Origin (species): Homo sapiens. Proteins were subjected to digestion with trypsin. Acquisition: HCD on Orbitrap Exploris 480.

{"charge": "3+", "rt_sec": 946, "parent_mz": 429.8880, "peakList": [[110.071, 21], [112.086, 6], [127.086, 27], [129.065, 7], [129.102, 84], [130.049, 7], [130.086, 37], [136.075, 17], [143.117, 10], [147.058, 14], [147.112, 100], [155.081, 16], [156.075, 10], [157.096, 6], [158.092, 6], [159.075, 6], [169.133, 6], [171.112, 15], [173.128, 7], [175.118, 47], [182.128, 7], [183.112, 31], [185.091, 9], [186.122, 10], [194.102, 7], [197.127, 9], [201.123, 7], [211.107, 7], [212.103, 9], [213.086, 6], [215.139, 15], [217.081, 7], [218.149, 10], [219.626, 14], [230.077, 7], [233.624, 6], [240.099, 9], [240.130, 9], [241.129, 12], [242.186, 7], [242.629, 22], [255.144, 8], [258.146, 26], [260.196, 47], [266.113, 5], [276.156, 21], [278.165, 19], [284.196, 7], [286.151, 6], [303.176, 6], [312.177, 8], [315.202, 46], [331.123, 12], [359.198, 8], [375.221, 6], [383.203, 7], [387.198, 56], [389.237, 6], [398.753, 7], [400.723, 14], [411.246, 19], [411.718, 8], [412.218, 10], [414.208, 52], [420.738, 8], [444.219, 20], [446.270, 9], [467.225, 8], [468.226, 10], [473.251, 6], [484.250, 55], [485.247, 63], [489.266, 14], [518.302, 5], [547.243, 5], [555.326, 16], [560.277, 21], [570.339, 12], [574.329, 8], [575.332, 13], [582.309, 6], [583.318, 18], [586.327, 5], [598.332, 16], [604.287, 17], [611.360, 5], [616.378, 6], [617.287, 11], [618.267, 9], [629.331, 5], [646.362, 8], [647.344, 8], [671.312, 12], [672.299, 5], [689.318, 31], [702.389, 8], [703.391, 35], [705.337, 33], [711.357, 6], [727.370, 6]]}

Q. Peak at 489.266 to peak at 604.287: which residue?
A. Taking the difference yields 115.021, in agreement with aspartate (D), residue mass 115.027.

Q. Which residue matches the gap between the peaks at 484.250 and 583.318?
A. The separation is 99.068, consistent with valine (V) at residue mass 99.068.

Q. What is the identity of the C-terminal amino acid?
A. The residue is lysine (K).

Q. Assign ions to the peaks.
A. y(1) (147.112), y(1)-H2O (129.102), b(3) (387.198), b(4) (484.250), y(1)-NH3 (130.086), y(6) (705.337), y(2)-H2O (258.146), b(4) 2+ (242.629), y(2) (276.156), b(5) (583.318), y(5) (604.287), a(5) (555.326), y(4) (489.266), TDN internal (331.123), b(2)-NH3 (241.129), b(4)-NH3 (467.225), a(3) (359.198), b(3) 2+ (194.102), REP internal (383.203), Imm-R-NH3 (112.086), b(4)-H2O 2+ (233.624), y(3) (375.221)

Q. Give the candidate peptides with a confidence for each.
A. TREPVTDNVEK
How sure: confident

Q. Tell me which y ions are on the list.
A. y1, y2, y3, y4, y5 and y6.